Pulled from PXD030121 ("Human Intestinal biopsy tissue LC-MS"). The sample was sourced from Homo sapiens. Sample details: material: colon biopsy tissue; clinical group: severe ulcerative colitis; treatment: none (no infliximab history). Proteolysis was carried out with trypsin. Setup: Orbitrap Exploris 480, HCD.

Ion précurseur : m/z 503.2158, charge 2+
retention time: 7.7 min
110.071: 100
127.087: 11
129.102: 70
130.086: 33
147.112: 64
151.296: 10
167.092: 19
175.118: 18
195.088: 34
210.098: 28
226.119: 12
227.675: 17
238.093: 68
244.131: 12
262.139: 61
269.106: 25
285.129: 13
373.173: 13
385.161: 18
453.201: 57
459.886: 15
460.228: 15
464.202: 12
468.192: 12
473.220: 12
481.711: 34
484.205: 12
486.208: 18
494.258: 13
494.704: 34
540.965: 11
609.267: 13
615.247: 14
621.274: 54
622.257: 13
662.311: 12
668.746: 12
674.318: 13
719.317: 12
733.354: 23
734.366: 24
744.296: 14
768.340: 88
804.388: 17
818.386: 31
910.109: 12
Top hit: [Carbamyl]-GHFTEEDK (confidence 0.90)
Modified residues: carbamylation on the N-terminus; Chemical formula: C42H60N12O17; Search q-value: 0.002; Neutral mass: 1004.417 Da
Ions assigned: y1 (147.112), y2 (262.139), y5 (621.274), y6 (768.340), y7^2+ (453.201), b2 (238.093), b3 (385.161), b4 (486.208), b5 (615.247), b6 (744.296), y1-18 (129.102), y1-17 (130.086), y2-18 (244.131), y3-18 (373.173), a2 (210.098), p-17^2+ (494.704), immonium H (110.071)